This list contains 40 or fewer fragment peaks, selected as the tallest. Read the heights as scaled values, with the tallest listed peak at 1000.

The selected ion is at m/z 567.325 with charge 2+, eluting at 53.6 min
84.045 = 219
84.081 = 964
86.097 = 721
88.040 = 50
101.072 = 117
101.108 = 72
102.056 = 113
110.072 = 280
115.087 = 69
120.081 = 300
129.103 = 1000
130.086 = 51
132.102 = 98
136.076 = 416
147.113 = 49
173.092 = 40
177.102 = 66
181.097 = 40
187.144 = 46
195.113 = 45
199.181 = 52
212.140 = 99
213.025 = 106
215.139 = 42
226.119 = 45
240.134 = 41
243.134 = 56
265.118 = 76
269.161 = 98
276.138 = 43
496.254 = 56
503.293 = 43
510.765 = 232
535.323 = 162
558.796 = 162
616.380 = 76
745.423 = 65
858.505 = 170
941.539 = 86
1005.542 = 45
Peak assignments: 84.081: Imm-K-NH3, 86.097: Imm-L/I, 84.045: Imm-E-H2O, 858.505: y7, 535.323: parent-CH4SO 2+, 102.056: Imm-E, 212.140: b2-CH4SO, 132.102: y1, 941.539: y8-CH4SO, 616.380: y5, 101.108: a1, 745.423: y6, 1005.542: y8, 503.293: y4, 276.138: b2
Top candidate: KM(ox)LELTNRL
Chance of being right: 99%
Modified residues: oxidation on M2 | Calculated monoisotopic mass: 1132.6274 Da | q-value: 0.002 | Protein: Centromere-associated protein E (CENPE, Q02224) | Residues: 1570-1578 | Protein's organism: Homo sapiens | Neutral mass: 1132.635 Da

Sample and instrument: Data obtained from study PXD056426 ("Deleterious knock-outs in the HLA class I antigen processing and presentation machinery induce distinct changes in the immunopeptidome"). The specimen is from Homo sapiens. Experimental condition: strain: HAP1; material: cultured cells; extract: HLA class I immunopeptides (W6/32 immunoprecipitation). Prep note: protease digestion skipped. Instrument: Q Exactive HF (fragmentation by HCD).